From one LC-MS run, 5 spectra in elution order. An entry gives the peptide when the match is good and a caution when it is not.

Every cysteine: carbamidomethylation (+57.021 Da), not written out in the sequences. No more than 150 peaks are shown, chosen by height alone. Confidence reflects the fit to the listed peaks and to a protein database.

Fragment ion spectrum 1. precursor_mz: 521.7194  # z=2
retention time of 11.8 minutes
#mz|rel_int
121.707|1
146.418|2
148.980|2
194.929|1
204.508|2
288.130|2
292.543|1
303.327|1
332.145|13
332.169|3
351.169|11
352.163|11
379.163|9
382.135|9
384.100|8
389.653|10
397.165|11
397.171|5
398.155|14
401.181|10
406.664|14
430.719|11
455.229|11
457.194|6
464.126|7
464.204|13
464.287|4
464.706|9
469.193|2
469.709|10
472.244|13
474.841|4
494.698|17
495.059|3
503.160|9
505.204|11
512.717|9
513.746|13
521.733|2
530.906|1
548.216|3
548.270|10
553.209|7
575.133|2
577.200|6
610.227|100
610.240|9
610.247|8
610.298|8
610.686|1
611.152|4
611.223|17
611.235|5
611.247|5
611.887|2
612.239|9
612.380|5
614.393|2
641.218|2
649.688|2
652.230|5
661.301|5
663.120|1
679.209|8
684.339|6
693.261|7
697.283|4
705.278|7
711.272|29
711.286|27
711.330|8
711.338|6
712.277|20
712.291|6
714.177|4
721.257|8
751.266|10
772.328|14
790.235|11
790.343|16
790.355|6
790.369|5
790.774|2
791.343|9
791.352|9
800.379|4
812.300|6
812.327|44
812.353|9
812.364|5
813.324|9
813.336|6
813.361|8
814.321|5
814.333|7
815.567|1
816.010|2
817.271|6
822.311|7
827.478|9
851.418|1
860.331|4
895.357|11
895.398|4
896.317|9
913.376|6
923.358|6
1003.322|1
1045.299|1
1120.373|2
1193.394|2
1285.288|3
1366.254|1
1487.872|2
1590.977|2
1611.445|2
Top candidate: DHEISY[+79.9663]AK (strong, 90%)
Monoisotopic mass: 1041.4168 Da
From protein: E3 ubiquitin-protein ligase UBR4 (UBR4, Q5T4S7)
Protein positions: 1701-1708
Assignments:
| m/z | ion |
|---|---|
| 790.343 | y6 |
| 772.328 | y6-H2O |
| 464.204 | y7++ |
| 464.706 | y7++ iso1 |
| 512.717 | p-H2O++ |
| 896.317 | b7 |
| 382.135 | b3 |
| 661.301 | y5 |
| 548.216 | y4 |

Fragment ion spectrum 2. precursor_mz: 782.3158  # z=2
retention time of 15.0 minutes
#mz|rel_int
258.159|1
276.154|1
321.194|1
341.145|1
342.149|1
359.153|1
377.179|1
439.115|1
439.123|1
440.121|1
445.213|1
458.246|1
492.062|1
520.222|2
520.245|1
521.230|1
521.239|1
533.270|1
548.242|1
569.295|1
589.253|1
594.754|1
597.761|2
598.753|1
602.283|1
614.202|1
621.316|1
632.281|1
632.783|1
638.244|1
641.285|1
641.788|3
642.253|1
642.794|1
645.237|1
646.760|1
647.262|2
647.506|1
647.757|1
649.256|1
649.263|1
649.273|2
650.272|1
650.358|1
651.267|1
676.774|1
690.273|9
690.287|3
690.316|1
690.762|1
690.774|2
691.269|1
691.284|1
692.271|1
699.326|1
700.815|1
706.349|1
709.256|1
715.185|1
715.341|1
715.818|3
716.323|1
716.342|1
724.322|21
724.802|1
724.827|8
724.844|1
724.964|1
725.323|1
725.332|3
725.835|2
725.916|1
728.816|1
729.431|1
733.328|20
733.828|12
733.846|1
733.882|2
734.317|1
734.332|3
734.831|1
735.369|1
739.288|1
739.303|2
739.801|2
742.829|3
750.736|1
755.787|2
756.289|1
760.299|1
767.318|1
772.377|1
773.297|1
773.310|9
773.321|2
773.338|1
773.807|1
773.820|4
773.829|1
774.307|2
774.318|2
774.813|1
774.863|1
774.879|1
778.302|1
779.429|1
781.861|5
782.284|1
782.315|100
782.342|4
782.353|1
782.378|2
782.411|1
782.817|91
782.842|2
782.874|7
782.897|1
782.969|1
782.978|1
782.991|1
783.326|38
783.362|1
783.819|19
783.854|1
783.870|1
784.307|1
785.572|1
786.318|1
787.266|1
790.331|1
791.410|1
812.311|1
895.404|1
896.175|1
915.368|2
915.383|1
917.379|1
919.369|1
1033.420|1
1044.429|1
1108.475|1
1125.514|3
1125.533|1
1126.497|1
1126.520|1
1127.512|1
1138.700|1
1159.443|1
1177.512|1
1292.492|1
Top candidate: SPSS[+79.9663]PIHEEDEEK (very strong, 98%)
Monoisotopic mass: 1562.6138 Da
From protein: E3 ubiquitin-protein ligase MGRN1 (MGRN1, O60291)
Protein positions: 457-469
Assignments:
| m/z | ion |
|---|---|
| 782.315 | p++ |
| 733.328 | p-H3PO4++ |
| 733.828 | p-H3PO4++ iso1 |
| 690.273 | y11++ |
| 773.310 | p-H2O++ |
| 1125.514 | y9 |
| 915.368 | b8 |
| 597.761 | y10-H3PO4++ |
| 774.307 | p-H2O++ iso2 |
| 520.222 | y4 |
| 341.145 | b4-H3PO4 |
| 1126.520 | y9 iso1 |
| 646.760 | y10++ |
| 439.123 | b4 |
| 641.285 | y11-H3PO4++ |
| 649.256 | b6 |
| 773.807 | p-H2O++ iso1 |
| 649.263 | y5 |
| 774.813 | p-H2O++ iso3 |
| 709.256 | b12++ |
| 276.154 | y2 |
| 760.299 | y6-H2O |
| 778.302 | y6 |
| 1292.492 | y10 |
| 650.272 | y5 iso1 |
| 521.230 | y4 iso1 |
| 1108.475 | y9-NH3 |
| 786.318 | b7 |
| 342.149 | b4-H3PO4 iso1 |
| 638.244 | y10-NH3++ |
| 1159.443 | b10 |

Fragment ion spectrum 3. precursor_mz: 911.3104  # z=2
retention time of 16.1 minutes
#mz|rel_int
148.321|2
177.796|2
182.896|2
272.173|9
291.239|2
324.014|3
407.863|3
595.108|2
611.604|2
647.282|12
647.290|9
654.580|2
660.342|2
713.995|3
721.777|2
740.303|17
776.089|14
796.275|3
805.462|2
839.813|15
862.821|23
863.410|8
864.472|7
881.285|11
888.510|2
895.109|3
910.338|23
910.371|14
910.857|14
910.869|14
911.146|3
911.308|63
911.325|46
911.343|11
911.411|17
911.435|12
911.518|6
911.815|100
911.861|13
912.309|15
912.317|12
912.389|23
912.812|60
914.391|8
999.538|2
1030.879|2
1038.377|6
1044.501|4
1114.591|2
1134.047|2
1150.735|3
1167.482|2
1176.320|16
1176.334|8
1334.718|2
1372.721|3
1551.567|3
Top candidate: GDQCCYSHS[+79.9663]PPT[+79.9663]PR (moderate, 75%); GDQCCYS[+79.9663]HSPPT[+79.9663]PR (very weak, 10%); something else (very weak, 15%)
From protein: tRNA (guanine(26)-N(2))-dimethyltransferase (TRMT1, Q9NXH9)
Protein positions: 617-630
Assignments (best match):
| m/z | ion |
|---|---|
| 911.308 | p++ |
| 272.173 | y2 |
| 647.290 | y5 |
| 1038.377 | y8 |
| 796.275 | y6-H2O |
| 1551.567 | y12-H3PO4 |

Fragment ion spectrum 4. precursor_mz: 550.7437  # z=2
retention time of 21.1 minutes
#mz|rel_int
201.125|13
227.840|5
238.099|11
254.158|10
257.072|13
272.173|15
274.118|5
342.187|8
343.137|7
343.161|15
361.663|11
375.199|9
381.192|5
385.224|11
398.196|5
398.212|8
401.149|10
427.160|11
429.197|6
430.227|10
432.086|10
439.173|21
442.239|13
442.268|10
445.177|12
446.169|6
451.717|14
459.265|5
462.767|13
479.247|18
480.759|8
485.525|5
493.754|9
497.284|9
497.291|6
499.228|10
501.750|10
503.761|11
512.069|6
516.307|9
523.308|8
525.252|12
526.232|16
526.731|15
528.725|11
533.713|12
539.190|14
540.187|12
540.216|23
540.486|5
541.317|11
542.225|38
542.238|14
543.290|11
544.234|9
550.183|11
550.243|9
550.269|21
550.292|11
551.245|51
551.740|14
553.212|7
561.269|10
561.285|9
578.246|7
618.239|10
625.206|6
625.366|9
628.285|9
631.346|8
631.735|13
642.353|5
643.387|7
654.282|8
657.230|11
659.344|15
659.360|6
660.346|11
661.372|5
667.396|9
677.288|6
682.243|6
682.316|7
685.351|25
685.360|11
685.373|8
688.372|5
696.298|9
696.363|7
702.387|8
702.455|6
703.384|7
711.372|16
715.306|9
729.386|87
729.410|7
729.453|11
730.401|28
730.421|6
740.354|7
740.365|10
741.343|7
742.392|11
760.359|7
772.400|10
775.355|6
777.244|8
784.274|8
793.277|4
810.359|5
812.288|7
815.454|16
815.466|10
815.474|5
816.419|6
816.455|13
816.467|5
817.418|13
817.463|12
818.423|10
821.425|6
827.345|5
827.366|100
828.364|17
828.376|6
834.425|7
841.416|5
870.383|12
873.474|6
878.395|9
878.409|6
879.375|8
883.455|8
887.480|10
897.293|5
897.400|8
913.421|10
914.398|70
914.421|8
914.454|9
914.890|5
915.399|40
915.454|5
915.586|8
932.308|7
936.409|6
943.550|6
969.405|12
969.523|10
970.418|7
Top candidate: WSSTVTS[+79.9663]PR (strong, 95%)
Monoisotopic mass: 1099.4699 Da
From protein: Serine/threonine-protein kinase VRK3 (VRK3, Q8IV63)
Protein positions: 65-73
Assignments:
| m/z | ion |
|---|---|
| 827.366 | y7 |
| 729.386 | y7-H3PO4 |
| 914.398 | y8 |
| 542.225 | p-NH3++ |
| 540.216 | y4 |
| 439.173 | y3 |
| 828.364 | y7 iso1 |
| 272.173 | y2 |
| 442.239 | y4-H3PO4 |
| 541.317 | y5-H3PO4 |
| 361.663 | y6-H2O++ |
| 501.750 | p-H3PO4++ |
| 561.269 | b5 |
| 343.137 | b3-H2O |
| 828.376 | y7 iso1 |
| 816.419 | y8-H3PO4 |
| 274.118 | b2 |
| 642.353 | y6-H3PO4 |

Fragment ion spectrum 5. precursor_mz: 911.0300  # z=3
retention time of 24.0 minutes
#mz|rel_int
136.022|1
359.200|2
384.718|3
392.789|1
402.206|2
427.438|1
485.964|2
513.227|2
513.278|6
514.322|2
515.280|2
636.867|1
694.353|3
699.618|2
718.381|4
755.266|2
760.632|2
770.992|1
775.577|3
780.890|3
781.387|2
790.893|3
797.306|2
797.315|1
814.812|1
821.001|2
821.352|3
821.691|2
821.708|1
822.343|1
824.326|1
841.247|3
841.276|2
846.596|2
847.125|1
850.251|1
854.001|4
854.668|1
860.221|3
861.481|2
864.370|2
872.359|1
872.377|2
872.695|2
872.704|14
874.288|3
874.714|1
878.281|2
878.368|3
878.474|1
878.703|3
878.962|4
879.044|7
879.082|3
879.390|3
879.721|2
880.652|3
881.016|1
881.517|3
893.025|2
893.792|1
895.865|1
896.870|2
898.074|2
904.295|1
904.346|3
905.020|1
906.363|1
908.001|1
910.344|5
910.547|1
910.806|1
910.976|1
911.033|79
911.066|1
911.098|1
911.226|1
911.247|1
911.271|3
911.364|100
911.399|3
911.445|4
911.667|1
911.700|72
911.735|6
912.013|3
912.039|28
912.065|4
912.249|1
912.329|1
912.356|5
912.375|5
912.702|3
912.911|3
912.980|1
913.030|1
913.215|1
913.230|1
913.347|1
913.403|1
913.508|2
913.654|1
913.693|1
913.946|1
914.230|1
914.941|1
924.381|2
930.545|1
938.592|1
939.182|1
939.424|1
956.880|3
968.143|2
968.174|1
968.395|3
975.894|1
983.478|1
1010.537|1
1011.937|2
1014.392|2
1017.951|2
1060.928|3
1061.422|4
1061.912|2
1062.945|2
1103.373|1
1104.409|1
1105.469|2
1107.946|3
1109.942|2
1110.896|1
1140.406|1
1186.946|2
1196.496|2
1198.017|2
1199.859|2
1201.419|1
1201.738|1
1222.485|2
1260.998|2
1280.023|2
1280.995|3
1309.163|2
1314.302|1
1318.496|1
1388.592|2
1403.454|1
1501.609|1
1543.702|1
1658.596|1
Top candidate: ATS[+79.9663]PSSSVSGDFDDGHHS[+79.9663]VSTPGPSR (weak, 40%); ATS[+79.9663]PSSSVSGDFDDGHHSVS[+79.9663]TPGPSR (very weak, 10%); ATS[+79.9663]PSSSVSGDFDDGHHSVST[+79.9663]PGPSR (very weak, 10%); AT[+79.9663]SPSSSVSGDFDDGHHS[+79.9663]VSTPGPSR (very weak, 5%); something else (very weak, 35%)
Assignments (best match):
| m/z | ion |
|---|---|
| 911.033 | p+++ |
| 879.044 | p-H3PO4+++ iso2 |
| 513.278 | y5 |
| 1061.422 | y20++ iso1 |
| 1060.928 | y20++ |
| 878.703 | p-H3PO4+++ iso1 |
| 878.368 | p-H3PO4+++ |
| 797.306 | b8 |
| 513.227 | b6-H3PO4 |
| 1186.946 | b23++ |
| 924.381 | y17++ |
| 359.200 | y3 |
| 1196.496 | y23++ |
| 1105.469 | b12-H3PO4 |
| 1011.937 | y20-H3PO4++ |
| 895.865 | y16++ |
| 1318.496 | b13 |
| 905.020 | p-H2O+++ |

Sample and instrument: Species of origin: Homo sapiens. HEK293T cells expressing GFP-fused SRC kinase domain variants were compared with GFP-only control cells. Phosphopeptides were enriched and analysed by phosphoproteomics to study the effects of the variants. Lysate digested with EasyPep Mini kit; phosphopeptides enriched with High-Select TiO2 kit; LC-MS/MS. Sample details: strain: HEK293T; material: cell lysate; extract: TiO2 phosphopeptide enrichment. Proteins were proteolysed with trypsin.